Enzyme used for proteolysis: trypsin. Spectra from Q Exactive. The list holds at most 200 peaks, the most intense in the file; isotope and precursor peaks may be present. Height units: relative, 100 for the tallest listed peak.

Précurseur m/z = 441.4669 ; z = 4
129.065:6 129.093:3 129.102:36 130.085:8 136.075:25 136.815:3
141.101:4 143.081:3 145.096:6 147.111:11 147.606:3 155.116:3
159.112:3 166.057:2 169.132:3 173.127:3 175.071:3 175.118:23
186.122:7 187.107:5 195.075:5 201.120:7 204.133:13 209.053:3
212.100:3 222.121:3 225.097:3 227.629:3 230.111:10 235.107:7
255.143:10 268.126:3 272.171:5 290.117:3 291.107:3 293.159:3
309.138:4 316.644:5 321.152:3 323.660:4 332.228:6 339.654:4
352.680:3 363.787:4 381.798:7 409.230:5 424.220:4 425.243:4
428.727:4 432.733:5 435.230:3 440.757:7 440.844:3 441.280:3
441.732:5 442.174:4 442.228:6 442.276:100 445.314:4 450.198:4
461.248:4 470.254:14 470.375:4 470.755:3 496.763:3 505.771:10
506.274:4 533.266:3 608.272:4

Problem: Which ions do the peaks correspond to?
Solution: 147.111 -> y1 +K | 204.133 -> y2 +G | 332.228 -> y3 +K | 445.314 -> y4 +L | 470.254 -> y9²⁺ | 505.771 -> y10²⁺ +A | 230.111 -> b2 +TQ | 450.198 -> b4 +YG | 129.102 -> y1-H2O | 130.085 -> y1-NH3 | 186.122 -> y2-H2O | 187.107 -> y2-NH3 | 432.733 -> y8-H2O²⁺ | 461.248 -> y9-H2O²⁺ | 496.763 -> y10-H2O²⁺ | 212.100 -> b2-H2O | 290.117 -> GMT internal | 136.075 -> Imm-Y | 470.755 -> y9²⁺ isotope | 506.274 -> y10²⁺ isotope

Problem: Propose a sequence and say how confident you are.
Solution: TQYGMTAAGGQDHLKGK (confidence 99%)

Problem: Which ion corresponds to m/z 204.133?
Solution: The signal at m/z 204.133 corresponds to y2, namely the last 2 residues (GK), charge 1+.

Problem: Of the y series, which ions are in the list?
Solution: y1, y2, y3, y4, y9 and y10.

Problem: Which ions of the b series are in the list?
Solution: b2 and b4.